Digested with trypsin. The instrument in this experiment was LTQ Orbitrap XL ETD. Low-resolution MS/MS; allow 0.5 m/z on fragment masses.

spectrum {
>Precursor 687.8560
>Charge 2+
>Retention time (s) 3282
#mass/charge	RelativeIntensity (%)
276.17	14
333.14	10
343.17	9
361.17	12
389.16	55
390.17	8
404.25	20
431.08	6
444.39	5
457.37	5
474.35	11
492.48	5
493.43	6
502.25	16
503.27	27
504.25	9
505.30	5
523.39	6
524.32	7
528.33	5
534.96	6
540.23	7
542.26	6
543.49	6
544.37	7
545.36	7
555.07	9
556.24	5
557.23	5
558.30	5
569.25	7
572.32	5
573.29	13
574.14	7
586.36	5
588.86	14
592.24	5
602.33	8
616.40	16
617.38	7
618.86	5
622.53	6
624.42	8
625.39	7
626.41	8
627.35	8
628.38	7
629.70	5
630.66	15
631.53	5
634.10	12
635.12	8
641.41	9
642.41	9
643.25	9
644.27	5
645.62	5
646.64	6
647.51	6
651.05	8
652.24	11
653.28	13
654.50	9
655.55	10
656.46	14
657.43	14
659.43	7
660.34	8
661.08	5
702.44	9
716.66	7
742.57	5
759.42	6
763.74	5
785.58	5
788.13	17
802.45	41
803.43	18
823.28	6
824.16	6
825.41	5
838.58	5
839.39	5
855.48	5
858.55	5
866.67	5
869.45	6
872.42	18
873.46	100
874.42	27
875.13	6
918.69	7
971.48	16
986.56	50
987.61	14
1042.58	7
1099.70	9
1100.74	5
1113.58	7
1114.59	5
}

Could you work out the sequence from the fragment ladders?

Precursor (2+) at m/z 687.8560: neutral mass 1373.697 Da.

The y series is read from the C-terminus and starts from water plus a proton (19.018):
y? 333.14: +314.12 = a gap that fits K/Q + W (order open)
y? 404.25: +71.11 = A
y? 503.27: +99.02 = V
y? 616.40: +113.13 = L/I
y? 802.45: +186.05 = a gap that fits W, or A + D, or E + G, or S + V (order open)
y? 873.46: +71.01 = A
y? 986.56: +113.10 = L/I
y? 1099.70: +113.14 = L/I
Beyond the last y ion, up to the whole peptide (MH+): 275.00 = a gap that fits C(+57.02) + D, or F + K/Q, or K/Q + M(+15.99) (order open)

With a proton (1.007) as the starting point, the b ladder from the N-terminus reads:
b2 276.17: +275.16 = a gap that fits C(+57.02) + D, or F + K/Q, or K/Q + M(+15.99) (order open)
b3 389.16: +112.99 = L/I
b4 502.25: +113.09 = L/I
b5 573.29: +71.04 = A
b6 702.44: +129.15 = E
b7 759.42: +56.98 = G
b8 872.42: +113.00 = L/I
b9 971.48: +99.06 = V
b10 1042.58: +71.10 = A
b11 1113.58: +71.00 = A
Subtract the last b ion from the whole peptide (MH+, less water): 243.11 = a gap that fits D + K/Q, or E + N, or G + W, or R + S (order open)

Partial sequence: <gap 275.16>LLAEGLVAA<gap 243.11>. I and L are not distinguished.

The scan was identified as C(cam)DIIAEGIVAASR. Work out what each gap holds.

The gap of 275.16 is C(cam)D, calculated 275.058.
The gap of 243.11 is SR, calculated 243.133.
The whole peptide comes to 1373.697 Da, against 1373.697 measured.

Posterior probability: 0.99
Peak annotations:
b2 276.17
y3 333.14
a3 361.17
b3 389.16
b3 isotope 390.17
y4 404.25
b4 502.25
y5 503.27
y5 isotope 504.25
a5 545.36
b5 573.29
y6 616.40
y6 isotope 617.38
b6 702.44
b7 759.42
y8 802.45
y8 isotope 803.43
y9-H2O 855.48
b8 872.42
y9 873.46
y9 isotope 874.42
b9 971.48
y10 986.56
y10 isotope 987.61
b10 1042.58
y11 1099.70
y11 isotope 1100.74
b11 1113.58
b11 isotope 1114.59